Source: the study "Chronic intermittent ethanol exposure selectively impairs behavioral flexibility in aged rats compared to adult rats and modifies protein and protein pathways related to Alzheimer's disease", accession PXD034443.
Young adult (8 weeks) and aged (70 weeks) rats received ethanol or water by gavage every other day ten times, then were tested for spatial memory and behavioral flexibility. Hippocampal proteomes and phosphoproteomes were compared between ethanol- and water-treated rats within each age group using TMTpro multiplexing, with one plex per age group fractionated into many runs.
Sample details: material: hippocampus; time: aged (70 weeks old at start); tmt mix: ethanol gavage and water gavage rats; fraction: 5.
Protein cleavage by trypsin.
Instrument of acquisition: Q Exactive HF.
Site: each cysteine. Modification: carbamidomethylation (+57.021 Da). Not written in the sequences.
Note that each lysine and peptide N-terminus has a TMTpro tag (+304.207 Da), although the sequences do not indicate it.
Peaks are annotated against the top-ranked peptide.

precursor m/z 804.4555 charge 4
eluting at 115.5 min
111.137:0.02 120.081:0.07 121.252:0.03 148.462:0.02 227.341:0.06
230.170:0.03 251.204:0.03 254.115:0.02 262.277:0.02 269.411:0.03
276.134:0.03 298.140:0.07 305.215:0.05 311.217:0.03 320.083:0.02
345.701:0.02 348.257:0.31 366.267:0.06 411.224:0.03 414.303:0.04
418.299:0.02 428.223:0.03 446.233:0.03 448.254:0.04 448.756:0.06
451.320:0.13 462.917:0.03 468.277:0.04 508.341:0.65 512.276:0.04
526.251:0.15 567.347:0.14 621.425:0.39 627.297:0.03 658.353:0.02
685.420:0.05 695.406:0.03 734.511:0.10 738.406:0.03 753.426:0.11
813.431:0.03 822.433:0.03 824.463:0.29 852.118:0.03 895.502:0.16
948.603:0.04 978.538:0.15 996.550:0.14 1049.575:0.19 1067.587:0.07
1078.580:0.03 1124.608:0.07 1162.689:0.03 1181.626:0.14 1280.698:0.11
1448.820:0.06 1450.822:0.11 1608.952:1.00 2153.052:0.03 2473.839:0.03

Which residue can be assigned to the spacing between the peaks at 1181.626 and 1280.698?
The residue matching the gap of 99.072 is valine (V), residue mass 99.068.

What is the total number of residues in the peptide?
Residues: 25.

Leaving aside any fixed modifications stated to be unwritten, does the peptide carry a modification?
No, there is none to report.

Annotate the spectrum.
- 451.32: y1 +K
- 508.34: y2 +G
- 621.43: y3 +I
- 311.22: y3++
- 734.51: y4 +I
- 948.60: y6 +DV
- 468.28: b1 +Y
- 567.35: b2 +V
- 753.43: b3 +W
- 824.46: b4 +A
- 895.50: b5 +A
- 996.55: b6 +T
- 1067.59: b7 +A
- 1124.61: b8 +G
- 1181.63: b9 +G
- 1280.70: b10 +V
- 978.54: b6-H2O
- 1049.58: b7-H2O
- 276.13: internal FQ
- 298.14: internal PAE
- 411.22: internal PAEI
- 526.25: internal PAEID
- 120.08: imm. F
- 305.22: whole tag

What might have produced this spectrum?
YVWAATAGGVFQSITPAEIDVIIGK, 99%

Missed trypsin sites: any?
Missed sites: 0.